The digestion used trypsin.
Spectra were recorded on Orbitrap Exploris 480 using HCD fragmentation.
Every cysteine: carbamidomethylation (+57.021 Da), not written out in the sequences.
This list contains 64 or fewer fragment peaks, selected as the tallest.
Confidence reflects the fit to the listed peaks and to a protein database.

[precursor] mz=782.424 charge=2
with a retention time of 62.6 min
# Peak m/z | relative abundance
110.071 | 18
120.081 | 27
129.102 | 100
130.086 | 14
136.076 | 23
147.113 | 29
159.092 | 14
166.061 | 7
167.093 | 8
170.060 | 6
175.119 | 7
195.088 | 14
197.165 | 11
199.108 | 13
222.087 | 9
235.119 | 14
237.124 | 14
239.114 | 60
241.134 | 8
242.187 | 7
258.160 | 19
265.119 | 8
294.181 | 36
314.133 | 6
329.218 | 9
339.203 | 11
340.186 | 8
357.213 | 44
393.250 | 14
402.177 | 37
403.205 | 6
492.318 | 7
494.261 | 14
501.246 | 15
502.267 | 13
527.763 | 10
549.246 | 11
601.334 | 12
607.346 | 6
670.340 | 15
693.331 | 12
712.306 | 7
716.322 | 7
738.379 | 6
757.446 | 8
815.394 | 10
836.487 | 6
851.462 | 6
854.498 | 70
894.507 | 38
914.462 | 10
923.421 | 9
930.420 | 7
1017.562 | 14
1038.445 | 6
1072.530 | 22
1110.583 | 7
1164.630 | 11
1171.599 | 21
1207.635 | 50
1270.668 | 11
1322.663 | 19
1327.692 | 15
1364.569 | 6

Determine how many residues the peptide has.
Peptide length = 14 residues.

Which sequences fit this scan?
KIDPSEPFSAVVFK (99%)

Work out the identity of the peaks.
120.08 (Imm-F); 129.10 (y(1)-18); 130.09 (y(1)-17); 147.11 (y(1)); 242.19 (b(2)); 294.18 (y(2)); 314.13 (internal PSE); 329.22 (a(3)); 339.20 (b(3)-18); 340.19 (b(3)-17); 357.21 (b(3)); 393.25 (y(3)); 492.32 (y(4)); 501.25 (b(9)^2+); 502.27 (internal PFSAV); 527.76 (b(10)-18^2+); 601.33 (internal PFSAVV); 670.34 (b(6)); 894.51 (y(8)); 914.46 (b(8)); 1072.53 (b(10)); 1110.58 (y(10)); 1171.60 (b(11)); 1207.64 (y(11)); 1270.67 (b(12)); 1322.66 (y(12))
Further peaks fit a co-eluting peptide: THYFYPPLADLTK [z=2] - 239.11 (b(2)); 402.18 (b(3)); 549.25 (b(4)); 712.31 (b(5)); 757.45 (y(7)); 854.50 (y(8)); 1017.56 (y(9)); 1164.63 (y(10)); 1327.69 (y(11))